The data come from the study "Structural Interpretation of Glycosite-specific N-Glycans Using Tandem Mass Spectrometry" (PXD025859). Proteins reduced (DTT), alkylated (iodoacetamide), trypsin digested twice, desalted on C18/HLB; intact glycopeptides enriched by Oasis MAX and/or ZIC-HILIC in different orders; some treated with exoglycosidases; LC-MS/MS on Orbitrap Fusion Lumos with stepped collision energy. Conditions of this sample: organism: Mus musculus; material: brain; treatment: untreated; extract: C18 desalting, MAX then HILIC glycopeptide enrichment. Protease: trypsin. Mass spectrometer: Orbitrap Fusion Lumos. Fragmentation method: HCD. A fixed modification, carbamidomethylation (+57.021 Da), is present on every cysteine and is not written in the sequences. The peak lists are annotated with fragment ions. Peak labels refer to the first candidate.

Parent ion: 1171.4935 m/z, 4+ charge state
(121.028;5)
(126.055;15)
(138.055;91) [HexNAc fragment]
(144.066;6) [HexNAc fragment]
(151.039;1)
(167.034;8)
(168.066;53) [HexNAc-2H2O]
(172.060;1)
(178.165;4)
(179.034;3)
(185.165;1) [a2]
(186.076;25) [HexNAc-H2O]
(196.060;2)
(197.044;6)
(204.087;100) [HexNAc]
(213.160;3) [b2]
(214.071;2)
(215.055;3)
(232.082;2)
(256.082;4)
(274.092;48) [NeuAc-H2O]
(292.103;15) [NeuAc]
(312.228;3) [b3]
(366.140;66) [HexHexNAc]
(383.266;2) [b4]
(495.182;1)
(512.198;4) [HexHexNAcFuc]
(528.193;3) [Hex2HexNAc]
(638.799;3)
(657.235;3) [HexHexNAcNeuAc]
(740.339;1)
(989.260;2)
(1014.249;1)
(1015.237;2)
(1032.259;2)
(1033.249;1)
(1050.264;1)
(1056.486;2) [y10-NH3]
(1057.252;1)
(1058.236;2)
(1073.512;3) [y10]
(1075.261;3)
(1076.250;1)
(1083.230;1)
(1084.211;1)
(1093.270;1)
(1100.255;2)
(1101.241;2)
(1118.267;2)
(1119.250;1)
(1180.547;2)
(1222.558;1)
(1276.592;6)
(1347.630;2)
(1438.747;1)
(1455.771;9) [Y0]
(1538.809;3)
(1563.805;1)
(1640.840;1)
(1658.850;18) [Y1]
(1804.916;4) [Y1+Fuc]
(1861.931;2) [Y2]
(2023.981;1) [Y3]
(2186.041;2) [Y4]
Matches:
  VLVAPPSEEANTTK with an N-glycan of about 3227 Da, composition not settled [highly likely, 90%]
Neutral mass: 4681.945 Da